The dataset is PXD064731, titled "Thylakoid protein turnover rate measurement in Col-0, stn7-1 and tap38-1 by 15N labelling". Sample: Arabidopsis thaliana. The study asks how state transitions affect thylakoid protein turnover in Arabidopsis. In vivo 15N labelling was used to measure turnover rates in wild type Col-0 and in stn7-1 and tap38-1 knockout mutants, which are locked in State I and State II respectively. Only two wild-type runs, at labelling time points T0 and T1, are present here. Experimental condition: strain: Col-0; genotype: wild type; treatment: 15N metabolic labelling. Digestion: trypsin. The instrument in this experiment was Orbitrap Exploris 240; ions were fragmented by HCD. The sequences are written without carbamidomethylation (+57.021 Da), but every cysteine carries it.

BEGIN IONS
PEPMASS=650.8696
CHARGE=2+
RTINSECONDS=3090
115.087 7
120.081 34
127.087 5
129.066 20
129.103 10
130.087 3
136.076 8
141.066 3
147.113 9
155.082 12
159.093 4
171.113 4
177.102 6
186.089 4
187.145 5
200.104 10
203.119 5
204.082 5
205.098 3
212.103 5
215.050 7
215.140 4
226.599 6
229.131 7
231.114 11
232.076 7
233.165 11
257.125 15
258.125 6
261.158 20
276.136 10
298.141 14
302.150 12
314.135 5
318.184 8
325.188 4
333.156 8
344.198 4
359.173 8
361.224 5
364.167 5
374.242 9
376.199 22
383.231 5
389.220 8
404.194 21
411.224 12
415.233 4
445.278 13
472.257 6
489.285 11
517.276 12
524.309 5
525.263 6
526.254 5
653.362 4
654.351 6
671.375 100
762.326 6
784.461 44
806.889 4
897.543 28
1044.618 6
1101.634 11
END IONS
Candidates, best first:
1) GAAGFIIPEALNK (99%)
Chemical formula: C60H97N15O17
Calculated monoisotopic mass: 1299.7187 Da
Error: +4.6 ppm
Explained intensity: 69%
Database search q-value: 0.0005
Neutral mass: 1299.725 Da
Peptide ends: one end was not made by the enzyme
Peak annotations:
- y1, 147.11
- y2, 261.16
- y3, 374.24
- y4, 445.28
- y6, 671.38
- y7, 784.46
- y8, 897.54
- y9, 1044.62
- y10, 1101.63
- b2, 129.07
- b3, 200.10
- b4, 257.13
- b5, 404.19
- b6, 517.28
- y1-H2O, 129.10
- y1-NH3, 130.09
- y6-H2O, 653.36
- y6-NH3, 654.35
- a4, 229.13
- a5, 376.20
- a6, 489.29
- int. GF-CO, 177.10
- int. GF, 205.10
- int. AGF, 276.14
- int. PEA, 298.14
- int. GFI, 318.18
- int. AGFI, 389.22
- int. IPEA, 411.22
- immonium F, 120.08